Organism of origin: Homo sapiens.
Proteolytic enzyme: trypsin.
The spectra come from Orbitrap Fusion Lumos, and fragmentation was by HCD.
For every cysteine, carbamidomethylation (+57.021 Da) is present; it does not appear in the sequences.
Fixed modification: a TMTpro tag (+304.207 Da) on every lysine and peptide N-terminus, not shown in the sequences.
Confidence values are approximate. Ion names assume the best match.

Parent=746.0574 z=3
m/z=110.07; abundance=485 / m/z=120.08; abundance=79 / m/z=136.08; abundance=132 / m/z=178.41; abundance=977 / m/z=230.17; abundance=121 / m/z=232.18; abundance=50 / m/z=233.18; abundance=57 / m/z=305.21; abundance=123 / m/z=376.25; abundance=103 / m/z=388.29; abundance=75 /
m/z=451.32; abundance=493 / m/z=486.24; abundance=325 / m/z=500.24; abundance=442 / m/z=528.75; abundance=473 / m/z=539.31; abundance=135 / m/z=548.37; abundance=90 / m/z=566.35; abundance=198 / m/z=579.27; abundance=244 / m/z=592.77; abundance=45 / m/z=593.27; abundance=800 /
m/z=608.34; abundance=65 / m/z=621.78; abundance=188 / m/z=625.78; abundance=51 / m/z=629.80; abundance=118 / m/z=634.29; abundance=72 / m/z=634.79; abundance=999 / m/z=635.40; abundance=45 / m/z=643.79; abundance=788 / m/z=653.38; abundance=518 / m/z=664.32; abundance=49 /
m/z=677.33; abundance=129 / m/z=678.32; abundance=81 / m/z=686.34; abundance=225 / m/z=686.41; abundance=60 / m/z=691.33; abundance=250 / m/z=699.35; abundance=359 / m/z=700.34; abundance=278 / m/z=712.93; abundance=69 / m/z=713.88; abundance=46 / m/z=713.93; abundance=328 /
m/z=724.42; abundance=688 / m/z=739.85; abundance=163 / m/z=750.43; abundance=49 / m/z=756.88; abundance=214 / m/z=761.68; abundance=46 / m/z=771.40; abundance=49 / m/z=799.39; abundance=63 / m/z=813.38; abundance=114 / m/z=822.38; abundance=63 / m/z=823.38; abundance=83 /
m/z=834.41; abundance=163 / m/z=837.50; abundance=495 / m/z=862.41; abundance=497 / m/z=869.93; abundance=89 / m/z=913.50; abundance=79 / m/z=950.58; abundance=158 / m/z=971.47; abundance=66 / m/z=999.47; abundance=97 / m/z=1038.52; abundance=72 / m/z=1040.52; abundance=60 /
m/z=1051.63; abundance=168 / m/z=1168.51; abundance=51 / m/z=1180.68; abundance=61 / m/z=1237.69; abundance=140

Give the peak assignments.
110.07 = immonium H, 136.08 = immonium Y, 305.21 = tag ion, 376.25 = b1, 451.32 = y1, 500.24 = b5++, 528.75 = b6++, 539.31 = b2, 566.35 = y2, 593.27 = b7++, 634.79 = b8-H2O++, 643.79 = b8++, 653.38 = y3, 691.33 = b9-H2O++, 699.35 = b3, 700.34 = b9++, 724.42 = y4, 756.88 = b10++, 834.41 = a4, 837.50 = y5, 862.41 = b4, 950.58 = y6, 971.47 = a5, 999.47 = b5, 1051.63 = y7, 1180.68 = y8, 1237.69 = y9

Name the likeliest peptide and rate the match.
AYCYHGETLLASDK [0.99]

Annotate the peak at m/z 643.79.
m/z 643.79 is identified as b8++, representing the first 8 residues (AYCYHGET), charge 2+.

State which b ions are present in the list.
b1, b2, b3, b4, b5, b6, b7, b8, b9 and b10.

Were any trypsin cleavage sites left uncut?
No.